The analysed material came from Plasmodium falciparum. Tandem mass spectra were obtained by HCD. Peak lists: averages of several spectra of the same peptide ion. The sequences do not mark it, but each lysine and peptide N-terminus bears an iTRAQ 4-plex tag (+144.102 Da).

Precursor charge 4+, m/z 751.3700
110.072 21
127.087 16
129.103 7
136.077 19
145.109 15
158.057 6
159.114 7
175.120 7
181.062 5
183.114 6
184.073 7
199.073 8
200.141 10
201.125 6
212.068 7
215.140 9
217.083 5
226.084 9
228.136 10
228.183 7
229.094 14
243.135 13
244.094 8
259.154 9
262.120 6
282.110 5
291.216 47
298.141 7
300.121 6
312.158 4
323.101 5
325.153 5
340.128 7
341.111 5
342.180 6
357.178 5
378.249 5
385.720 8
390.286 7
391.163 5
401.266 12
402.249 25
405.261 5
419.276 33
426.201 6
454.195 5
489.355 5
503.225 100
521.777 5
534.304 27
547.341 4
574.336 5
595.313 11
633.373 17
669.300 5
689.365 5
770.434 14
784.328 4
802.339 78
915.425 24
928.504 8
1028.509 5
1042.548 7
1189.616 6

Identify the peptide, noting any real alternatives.
NEDPSDILENNLESVFNGTHVDQK - firm

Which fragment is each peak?
- 110.072: imm(H)
- 145.109: whole tag
- 199.073: internal ES-18
- 200.141: internal NL-28
- 215.140: internal LE-28
- 217.083: internal ES
- 226.084: internal EN-18
- 228.136: internal NL
- 229.094: internal NN
- 243.135: internal LE
- 244.094: internal EN
- 259.154: b1
- 262.120: internal FN
- 282.110: internal DPS-18
- 291.216: y1
- 300.121: internal DPS
- 342.180: internal NNL
- 357.178: internal LEN
- 385.720: y5^2
- 401.266: y2-18
- 402.249: y2-17
- 419.276: y2
- 503.225: b3
- 521.777: y8^2
- 534.304: y3
- 595.313: y9^2
- 633.373: y4
- 669.300: b5-18
- 770.434: y5
- 784.328: b6-18
- 802.339: b6
- 915.425: b7
- 928.504: y7
- 1028.509: b8
- 1042.548: y8
- 1189.616: y9

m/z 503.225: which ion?
That peak, m/z 503.225, is b3: the first 3 residues (NED), charge 1+.

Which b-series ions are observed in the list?
b1, b3, b6, b7 and b8.